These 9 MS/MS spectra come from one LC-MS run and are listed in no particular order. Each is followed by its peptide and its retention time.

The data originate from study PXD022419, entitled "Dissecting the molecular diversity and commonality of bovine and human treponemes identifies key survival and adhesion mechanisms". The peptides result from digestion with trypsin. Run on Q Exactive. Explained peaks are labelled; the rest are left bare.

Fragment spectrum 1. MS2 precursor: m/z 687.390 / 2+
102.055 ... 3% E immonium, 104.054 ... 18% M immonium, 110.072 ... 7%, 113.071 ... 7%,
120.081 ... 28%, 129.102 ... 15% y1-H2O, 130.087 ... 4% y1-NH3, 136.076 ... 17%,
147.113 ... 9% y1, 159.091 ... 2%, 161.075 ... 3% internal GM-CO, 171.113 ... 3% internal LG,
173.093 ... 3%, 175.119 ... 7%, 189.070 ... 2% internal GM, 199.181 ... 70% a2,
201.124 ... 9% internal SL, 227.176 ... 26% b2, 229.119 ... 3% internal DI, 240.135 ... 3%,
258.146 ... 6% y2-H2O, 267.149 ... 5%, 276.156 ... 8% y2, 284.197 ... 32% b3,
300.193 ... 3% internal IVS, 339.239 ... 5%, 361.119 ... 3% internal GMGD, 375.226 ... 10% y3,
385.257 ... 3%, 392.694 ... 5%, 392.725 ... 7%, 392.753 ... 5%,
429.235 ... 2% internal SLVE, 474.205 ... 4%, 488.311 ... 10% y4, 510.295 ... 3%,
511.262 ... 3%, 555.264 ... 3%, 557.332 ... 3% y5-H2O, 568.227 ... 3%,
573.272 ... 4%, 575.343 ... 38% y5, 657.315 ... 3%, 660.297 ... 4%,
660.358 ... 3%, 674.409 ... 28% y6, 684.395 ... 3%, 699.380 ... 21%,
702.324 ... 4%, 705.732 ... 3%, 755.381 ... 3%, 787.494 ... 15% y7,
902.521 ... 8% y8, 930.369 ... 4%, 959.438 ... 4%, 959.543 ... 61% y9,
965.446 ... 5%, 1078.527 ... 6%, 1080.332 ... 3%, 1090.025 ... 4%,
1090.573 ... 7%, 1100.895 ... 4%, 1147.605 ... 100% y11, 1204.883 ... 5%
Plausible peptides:
1. ILGMGDIVSLVEK [confident]
Recorded at 74.3 min

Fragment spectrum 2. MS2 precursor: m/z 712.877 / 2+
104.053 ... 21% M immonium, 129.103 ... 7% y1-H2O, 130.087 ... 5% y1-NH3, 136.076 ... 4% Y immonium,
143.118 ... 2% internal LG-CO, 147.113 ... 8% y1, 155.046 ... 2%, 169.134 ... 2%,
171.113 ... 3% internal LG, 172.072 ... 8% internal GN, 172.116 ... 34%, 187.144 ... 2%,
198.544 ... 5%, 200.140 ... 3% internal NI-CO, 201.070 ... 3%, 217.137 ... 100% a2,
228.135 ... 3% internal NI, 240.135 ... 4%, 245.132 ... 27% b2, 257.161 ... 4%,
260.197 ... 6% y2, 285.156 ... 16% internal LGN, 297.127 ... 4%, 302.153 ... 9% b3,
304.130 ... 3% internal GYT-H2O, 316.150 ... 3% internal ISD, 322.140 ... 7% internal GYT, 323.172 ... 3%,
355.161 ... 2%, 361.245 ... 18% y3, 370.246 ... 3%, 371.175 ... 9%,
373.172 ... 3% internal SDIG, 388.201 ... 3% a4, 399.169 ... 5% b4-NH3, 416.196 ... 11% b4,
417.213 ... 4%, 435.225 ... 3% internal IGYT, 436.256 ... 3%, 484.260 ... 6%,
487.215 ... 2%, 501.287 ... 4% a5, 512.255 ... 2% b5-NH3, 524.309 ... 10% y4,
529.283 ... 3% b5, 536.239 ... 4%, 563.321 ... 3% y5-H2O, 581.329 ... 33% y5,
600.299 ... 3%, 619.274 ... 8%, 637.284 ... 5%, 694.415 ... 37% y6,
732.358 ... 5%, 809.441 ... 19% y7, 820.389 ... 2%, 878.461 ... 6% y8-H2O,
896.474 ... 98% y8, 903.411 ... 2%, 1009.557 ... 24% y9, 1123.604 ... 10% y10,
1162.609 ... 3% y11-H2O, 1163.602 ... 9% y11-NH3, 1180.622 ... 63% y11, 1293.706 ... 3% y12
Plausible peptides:
1. MLGNISDIGYTIK [confident]
Recorded at 57.6 min

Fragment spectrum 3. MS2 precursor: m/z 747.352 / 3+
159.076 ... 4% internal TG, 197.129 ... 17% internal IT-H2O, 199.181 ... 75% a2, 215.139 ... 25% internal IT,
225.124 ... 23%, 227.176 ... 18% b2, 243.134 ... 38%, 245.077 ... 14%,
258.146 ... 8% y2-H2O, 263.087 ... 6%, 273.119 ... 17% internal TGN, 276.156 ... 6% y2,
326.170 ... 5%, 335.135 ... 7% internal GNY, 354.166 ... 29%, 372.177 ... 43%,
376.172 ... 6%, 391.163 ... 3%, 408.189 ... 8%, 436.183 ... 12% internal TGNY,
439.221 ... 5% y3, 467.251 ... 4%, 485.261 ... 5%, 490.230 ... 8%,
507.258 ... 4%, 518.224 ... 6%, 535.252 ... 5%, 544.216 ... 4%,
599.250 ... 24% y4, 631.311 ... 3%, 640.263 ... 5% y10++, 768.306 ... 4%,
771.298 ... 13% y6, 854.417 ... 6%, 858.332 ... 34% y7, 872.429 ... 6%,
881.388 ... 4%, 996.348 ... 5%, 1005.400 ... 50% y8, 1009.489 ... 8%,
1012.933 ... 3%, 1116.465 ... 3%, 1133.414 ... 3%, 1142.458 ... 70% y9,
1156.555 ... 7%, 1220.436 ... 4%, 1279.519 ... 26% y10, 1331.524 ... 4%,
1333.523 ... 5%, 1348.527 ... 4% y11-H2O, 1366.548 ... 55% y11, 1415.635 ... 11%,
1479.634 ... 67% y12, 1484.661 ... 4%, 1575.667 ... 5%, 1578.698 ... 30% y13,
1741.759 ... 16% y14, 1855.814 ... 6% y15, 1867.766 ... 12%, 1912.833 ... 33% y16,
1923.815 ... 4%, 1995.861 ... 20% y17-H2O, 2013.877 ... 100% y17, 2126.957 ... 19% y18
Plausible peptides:
1. IITGNYVLSHHFSGDC(+57.02)YEK [confident]
Recorded at 42.7 min

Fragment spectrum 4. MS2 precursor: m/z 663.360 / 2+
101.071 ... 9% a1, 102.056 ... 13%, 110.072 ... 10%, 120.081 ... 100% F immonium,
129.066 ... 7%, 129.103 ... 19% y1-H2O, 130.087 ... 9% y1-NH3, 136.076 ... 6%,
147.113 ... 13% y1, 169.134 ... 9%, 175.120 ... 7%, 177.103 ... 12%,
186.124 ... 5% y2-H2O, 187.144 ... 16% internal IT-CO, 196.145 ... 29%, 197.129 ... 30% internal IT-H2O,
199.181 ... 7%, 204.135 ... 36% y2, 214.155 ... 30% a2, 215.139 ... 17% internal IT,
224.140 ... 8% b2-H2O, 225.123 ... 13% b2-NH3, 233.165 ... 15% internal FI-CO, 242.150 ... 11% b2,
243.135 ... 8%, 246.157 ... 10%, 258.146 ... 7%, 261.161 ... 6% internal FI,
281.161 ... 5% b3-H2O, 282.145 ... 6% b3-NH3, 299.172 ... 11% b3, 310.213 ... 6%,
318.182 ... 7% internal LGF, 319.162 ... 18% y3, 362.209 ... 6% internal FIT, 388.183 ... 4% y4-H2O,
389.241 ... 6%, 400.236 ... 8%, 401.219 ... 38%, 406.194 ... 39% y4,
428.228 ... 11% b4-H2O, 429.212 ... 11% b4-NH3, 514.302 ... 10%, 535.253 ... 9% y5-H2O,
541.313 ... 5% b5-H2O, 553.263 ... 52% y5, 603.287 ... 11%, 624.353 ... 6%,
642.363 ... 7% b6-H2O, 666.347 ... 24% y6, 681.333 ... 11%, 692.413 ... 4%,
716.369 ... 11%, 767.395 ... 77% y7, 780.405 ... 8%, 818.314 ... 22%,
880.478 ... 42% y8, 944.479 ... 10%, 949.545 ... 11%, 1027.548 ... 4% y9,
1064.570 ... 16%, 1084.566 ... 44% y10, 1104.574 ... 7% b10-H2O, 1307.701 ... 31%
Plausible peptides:
1. QLGFITLFSDGK [confident]
Recorded at 71.7 min

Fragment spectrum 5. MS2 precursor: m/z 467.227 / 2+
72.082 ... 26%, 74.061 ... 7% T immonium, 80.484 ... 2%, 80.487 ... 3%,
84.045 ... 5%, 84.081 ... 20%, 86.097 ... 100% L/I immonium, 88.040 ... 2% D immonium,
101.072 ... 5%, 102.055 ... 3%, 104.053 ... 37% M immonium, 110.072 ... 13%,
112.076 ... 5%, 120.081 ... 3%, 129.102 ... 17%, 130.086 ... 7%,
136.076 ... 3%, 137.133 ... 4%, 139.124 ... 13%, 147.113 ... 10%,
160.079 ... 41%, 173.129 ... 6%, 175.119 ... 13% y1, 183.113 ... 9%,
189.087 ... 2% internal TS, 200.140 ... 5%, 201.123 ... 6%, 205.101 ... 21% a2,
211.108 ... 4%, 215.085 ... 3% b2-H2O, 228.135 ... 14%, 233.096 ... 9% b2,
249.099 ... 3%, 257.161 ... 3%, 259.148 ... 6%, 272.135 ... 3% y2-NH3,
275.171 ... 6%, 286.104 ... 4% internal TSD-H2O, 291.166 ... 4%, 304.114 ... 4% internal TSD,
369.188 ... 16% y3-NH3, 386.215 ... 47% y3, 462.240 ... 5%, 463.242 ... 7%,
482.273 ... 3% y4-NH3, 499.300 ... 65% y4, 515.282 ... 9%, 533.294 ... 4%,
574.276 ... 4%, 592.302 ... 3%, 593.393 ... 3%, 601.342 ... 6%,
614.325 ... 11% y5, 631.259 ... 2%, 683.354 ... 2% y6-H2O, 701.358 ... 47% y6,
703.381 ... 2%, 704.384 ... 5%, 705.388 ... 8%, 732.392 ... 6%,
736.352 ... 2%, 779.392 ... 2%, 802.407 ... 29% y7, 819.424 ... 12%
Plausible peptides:
1. MTSDIPNR [confident]
Recorded at 24.6 min

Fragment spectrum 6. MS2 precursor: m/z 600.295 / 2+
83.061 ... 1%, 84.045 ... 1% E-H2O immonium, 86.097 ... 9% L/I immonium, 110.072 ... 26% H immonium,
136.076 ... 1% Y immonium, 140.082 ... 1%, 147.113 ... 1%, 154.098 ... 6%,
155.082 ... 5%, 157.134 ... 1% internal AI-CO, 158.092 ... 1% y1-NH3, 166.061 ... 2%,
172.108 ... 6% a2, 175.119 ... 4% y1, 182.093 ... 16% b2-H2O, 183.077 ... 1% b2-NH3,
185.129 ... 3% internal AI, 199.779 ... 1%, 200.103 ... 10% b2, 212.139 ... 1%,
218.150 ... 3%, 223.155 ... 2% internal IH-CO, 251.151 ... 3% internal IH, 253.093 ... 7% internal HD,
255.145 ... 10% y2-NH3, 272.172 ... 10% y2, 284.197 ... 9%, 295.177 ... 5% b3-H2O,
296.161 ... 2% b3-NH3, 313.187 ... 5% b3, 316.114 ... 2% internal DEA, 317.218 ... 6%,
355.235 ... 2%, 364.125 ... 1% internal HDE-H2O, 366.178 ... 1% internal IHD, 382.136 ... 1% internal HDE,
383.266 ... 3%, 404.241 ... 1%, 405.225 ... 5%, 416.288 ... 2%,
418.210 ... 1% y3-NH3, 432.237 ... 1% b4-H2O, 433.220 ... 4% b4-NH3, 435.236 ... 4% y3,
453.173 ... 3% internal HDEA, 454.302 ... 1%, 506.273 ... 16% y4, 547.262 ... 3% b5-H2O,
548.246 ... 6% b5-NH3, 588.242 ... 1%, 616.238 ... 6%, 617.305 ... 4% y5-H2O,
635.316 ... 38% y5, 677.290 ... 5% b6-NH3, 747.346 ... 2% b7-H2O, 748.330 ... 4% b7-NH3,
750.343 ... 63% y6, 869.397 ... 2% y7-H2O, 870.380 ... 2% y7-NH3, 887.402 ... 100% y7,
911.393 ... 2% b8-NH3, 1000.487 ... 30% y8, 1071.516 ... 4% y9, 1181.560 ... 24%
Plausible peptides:
1. QAIHDEAYPR [confident]
Recorded at 22.1 min

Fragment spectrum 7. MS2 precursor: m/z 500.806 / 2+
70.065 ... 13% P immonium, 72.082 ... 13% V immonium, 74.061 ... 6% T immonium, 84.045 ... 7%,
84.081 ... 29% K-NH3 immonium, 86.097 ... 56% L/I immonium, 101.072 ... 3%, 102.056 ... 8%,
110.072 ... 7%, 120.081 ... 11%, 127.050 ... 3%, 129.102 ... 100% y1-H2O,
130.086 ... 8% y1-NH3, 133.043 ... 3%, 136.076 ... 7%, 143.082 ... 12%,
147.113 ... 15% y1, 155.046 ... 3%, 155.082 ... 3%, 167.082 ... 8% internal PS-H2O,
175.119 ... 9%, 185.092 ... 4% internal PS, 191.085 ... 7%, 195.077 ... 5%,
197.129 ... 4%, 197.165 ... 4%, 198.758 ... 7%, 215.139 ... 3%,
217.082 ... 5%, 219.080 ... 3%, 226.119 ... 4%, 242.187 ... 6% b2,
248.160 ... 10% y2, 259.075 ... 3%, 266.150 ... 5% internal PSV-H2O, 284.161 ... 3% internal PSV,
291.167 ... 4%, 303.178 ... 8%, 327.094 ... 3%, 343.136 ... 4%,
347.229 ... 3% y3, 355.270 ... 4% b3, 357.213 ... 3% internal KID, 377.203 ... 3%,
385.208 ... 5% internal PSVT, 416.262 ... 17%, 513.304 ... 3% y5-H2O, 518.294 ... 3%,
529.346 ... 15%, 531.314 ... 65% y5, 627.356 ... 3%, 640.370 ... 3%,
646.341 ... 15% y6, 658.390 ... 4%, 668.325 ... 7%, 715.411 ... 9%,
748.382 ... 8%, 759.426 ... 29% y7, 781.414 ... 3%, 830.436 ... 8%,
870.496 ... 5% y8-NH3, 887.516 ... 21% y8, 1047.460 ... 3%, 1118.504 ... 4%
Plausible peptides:
1. IKIDPSVTK [confident]
Probably mixed in: GNDGEIIAGR (2+, m/z 501.25): y1 175.119, y3 303.178, y4 416.262, y5 529.346, y6 658.390, y7 715.411, y8 830.436
Recorded at 27.9 min

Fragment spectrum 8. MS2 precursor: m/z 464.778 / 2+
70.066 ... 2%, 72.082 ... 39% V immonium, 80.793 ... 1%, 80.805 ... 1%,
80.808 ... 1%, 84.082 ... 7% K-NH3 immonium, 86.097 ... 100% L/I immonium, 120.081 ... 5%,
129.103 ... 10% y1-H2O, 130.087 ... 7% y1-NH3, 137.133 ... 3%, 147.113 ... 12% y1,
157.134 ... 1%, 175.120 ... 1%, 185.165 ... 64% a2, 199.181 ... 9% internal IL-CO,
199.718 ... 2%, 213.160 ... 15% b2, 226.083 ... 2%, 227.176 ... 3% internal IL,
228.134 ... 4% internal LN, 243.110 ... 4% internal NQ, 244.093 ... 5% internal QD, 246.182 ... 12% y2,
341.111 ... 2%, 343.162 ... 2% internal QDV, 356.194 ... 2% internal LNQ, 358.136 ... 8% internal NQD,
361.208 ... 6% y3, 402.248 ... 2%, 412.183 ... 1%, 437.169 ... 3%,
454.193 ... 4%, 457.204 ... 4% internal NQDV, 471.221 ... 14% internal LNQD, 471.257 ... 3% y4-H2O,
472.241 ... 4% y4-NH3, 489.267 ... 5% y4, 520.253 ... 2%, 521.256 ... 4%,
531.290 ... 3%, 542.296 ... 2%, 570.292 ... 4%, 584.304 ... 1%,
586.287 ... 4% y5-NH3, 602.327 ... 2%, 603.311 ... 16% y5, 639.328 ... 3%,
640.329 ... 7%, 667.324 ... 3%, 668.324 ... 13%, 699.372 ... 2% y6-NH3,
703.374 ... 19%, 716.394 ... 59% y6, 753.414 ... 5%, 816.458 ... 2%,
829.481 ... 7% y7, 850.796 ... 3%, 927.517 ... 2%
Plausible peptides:
1. VILNQDVK [confident]
Recorded at 28.8 min

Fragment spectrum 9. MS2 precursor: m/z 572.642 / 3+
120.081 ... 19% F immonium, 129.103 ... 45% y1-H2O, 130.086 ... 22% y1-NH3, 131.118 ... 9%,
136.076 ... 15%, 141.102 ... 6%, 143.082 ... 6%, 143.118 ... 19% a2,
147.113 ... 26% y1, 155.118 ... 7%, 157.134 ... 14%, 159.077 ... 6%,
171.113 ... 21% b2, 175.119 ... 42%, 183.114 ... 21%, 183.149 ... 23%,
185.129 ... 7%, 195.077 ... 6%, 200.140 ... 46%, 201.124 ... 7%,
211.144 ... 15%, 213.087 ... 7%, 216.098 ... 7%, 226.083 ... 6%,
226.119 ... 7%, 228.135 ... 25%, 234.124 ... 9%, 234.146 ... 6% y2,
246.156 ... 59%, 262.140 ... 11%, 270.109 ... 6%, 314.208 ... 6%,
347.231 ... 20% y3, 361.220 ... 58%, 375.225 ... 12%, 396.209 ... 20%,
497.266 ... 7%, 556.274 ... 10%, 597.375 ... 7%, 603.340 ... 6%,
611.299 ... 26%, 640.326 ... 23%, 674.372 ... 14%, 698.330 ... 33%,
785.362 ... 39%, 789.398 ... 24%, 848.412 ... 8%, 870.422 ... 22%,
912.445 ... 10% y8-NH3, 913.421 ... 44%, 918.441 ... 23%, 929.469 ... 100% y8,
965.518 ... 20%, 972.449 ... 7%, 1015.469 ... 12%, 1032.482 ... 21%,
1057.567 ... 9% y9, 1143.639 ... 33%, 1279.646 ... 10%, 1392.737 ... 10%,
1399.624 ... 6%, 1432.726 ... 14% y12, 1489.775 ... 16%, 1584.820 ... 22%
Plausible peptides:
1. VAINFNKPNQENLSK [confident]
Probably mixed in: ETGASSGTMFR (2+, m/z 572.26): y1 175.119, y5 611.299, y6 698.330, y7 785.362, y9 913.421
Recorded at 30.8 min